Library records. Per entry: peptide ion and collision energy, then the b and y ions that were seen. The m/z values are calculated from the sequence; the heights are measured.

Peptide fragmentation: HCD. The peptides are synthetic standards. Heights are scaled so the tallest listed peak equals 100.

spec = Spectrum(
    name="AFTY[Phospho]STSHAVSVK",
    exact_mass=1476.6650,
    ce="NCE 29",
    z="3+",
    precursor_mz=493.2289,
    mz=np.array([147.1128, 219.1128, 246.1812, 320.1605, 320.6925, 333.2133, 432.2816, 458.2484, 503.3188, 579.7632, 630.2870, 640.3777, 703.8212, 727.4097, 828.4574, 915.4894, 1158.5190]),
    intensity=np.array([22, 16, 7, 2, 5, 15, 7, 9, 13, 31, 100, 6, 11, 9, 6, 18, 2]),
    label=["y1", "b2", "y2", "b3", "y6²⁺", "y3", "y4", "y9²⁺", "y5", "y10²⁺", "y11²⁺", "y6", "y12²⁺", "y7", "y8", "y9", "y10"]
)

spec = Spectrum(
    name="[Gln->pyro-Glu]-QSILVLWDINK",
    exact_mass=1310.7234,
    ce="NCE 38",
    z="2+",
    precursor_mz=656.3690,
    mz=np.array([147.1128, 199.0713, 261.1557, 312.1554, 374.2398, 425.2395, 489.2667, 524.3079, 675.3461, 788.4301, 887.4985, 1000.5826]),
    intensity=np.array([25, 3, 85, 43, 34, 100, 50, 14, 49, 66, 20, 4]),
    label=["y1", "b2", "y2", "b3", "y3", "b4", "y4", "b5", "y5", "y6", "y7", "y8"]
)

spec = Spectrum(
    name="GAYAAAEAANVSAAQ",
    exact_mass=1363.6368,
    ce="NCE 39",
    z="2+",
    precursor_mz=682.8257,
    mz=np.array([129.0659, 147.0764, 218.1135, 289.1506, 292.1292, 363.1663, 376.1827, 434.2034, 505.2405, 634.2831, 705.3203, 776.3574, 890.4003]),
    intensity=np.array([4, 100, 48, 3, 36, 18, 3, 13, 9, 6, 7, 4, 1]),
    label=["b2", "y1", "y2", "y3", "b3", "b4", "y4", "b5", "b6", "b7", "b8", "b9", "b10"]
)

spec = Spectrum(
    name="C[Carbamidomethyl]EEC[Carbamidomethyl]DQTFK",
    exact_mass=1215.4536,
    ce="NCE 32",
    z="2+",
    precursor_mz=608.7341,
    mz=np.array([147.1128, 290.0805, 294.1812, 395.2289, 419.1231, 523.2875, 638.3144, 798.3451, 927.3876, 1056.4303]),
    intensity=np.array([39, 50, 30, 25, 22, 18, 23, 53, 100, 27]),
    label=["y1", "b2", "y2", "y3", "b3", "y4", "y5", "y6", "y7", "y8"]
)

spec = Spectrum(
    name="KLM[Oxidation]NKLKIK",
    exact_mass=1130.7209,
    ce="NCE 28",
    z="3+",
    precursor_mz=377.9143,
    mz=np.array([147.1128, 242.1863, 251.1916, 260.1969, 388.2918, 436.7729, 445.7782, 493.3150, 501.3759, 502.3203, 631.3596, 743.5138, 744.4437]),
    intensity=np.array([65, 38, 17, 29, 42, 21, 31, 38, 46, 100, 17, 19, 15]),
    label=["y1", "b2", "y4²⁺", "y2", "y3", "b7²⁺", "y7²⁺", "b8²⁺", "y4", "y8²⁺", "b5", "y6", "b6"]
)

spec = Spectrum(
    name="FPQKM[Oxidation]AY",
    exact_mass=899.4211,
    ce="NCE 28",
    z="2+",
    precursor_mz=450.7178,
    mz=np.array([182.0812, 245.1284, 253.1183, 360.1809, 377.1836, 400.1537, 528.2487, 648.3174, 656.3073, 719.3545, 753.3600]),
    intensity=np.array([18, 5, 3, 5, 100, 3, 7, 2, 11, 6, 20]),
    label=["y1", "b2", "y2", "b6²⁺", "y6²⁺", "y3", "y4", "b5", "y5", "b6", "y6"]
)

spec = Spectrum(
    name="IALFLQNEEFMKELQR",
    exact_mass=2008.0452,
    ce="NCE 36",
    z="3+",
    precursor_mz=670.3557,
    mz=np.array([175.1190, 185.1284, 298.2125, 303.1775, 416.2616, 540.7789, 545.3042, 662.3217, 673.3992, 726.3510, 782.8931, 804.4396, 856.4272, 951.5081, 1080.5507, 1209.5933, 1323.6361, 1451.6947]),
    intensity=np.array([29, 100, 26, 15, 27, 5, 36, 34, 38, 22, 29, 42, 16, 50, 44, 29, 36, 8]),
    label=["y1", "b2", "b3", "y2", "y3", "y8²⁺", "y4", "y10²⁺", "y5", "y11²⁺", "y12²⁺", "y6", "y13²⁺", "y7", "y8", "y9", "y10", "y11"]
)

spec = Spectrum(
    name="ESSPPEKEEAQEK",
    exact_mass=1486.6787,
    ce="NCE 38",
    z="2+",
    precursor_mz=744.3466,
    mz=np.array([147.1128, 276.1554, 404.2140, 475.2511, 544.2669, 592.7933, 604.2937, 733.3363, 861.4312, 990.4738, 1087.5266, 1184.5793]),
    intensity=np.array([32, 15, 9, 17, 35, 100, 9, 16, 14, 12, 48, 19]),
    label=["y1", "y2", "y3", "y4", "y9²⁺", "y10²⁺", "y5", "y6", "y7", "y8", "y9", "y10"]
)

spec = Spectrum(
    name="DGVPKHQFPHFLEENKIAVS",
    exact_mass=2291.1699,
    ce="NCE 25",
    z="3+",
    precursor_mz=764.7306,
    mz=np.array([106.0499, 173.0557, 205.1183, 272.1241, 276.1554, 389.2395, 455.2325, 517.3344, 572.2883, 643.8406, 645.8226, 692.3670, 702.3646, 760.4199, 762.3893, 765.9012, 766.8859, 829.9305, 831.4072, 888.4286, 889.4625, 898.4600, 909.4577, 952.4761, 1002.5466, 1009.0181, 1011.0338, 1044.5367, 1149.6150]),
    intensity=np.array([16, 11, 42, 47, 11, 11, 11, 5, 79, 11, 79, 100, 68, 16, 16, 16, 42, 11, 42, 58, 42, 47, 53, 79, 37, 42, 95, 32, 21]),
    label=["y1", "b2", "y2", "b3", "y3", "y4", "b8²⁺", "y5", "b10²⁺", "y11²⁺", "b11²⁺", "y12²⁺", "b12²⁺", "y7", "b7", "y13²⁺", "b13²⁺", "y14²⁺", "b14²⁺", "b15²⁺", "y8", "y15²⁺", "b8", "b16²⁺", "y9", "b17²⁺", "y17²⁺", "b18²⁺", "y10"]
)

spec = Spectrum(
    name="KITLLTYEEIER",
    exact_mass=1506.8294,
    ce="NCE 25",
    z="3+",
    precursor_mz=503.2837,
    mz=np.array([175.1190, 209.1264, 242.1863, 273.6477, 285.2047, 304.1616, 335.7285, 338.1690, 343.2340, 417.2456, 419.7007, 456.3181, 470.2245, 481.7815, 546.2882, 569.4021, 670.4498, 675.3308, 833.5131, 838.3941, 939.4418, 962.5557, 1091.5983]),
    intensity=np.array([17, 4, 2, 1, 1, 24, 8, 3, 4, 42, 27, 27, 8, 2, 94, 49, 50, 100, 19, 36, 10, 7, 4]),
    label=["y1", "y3²⁺", "b2", "y4²⁺", "b5²⁺", "y2", "b6²⁺", "y5²⁺", "b3", "y3", "y6²⁺", "b4", "y7²⁺", "b8²⁺", "y4", "b5", "b6", "y5", "b7", "y6", "y7", "b8", "b9"]
)

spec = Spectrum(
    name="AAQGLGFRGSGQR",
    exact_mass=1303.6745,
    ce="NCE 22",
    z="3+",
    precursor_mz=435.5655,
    mz=np.array([143.0815, 271.1401, 328.1616, 330.6805, 360.1990, 404.2146, 432.7254, 489.2674, 504.2525, 517.7781, 581.8074, 617.3260]),
    intensity=np.array([17, 4, 2, 2, 3, 4, 30, 10, 1, 100, 94, 14]),
    label=["b2", "b3", "b4", "y6²⁺", "y3", "y7²⁺", "y8²⁺", "y9²⁺", "y5", "y10²⁺", "y11²⁺", "y12²⁺"]
)

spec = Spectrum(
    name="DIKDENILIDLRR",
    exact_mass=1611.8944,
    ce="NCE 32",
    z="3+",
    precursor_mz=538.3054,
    mz=np.array([175.1190, 222.6557, 229.1183, 336.7112, 358.1665, 393.2532, 444.3041, 449.7953, 471.2505, 559.3311, 672.4152, 692.8990, 749.4410, 785.4992, 828.4098, 941.4938]),
    intensity=np.array([8, 17, 5, 1, 3, 5, 8, 6, 7, 2, 2, 100, 4, 1, 1, 2]),
    label=["y1", "y3²⁺", "b2", "y5²⁺", "b6²⁺", "y6²⁺", "y3", "y7²⁺", "b8²⁺", "y4", "y5", "y11²⁺", "y12²⁺", "y6", "b7", "b8"]
)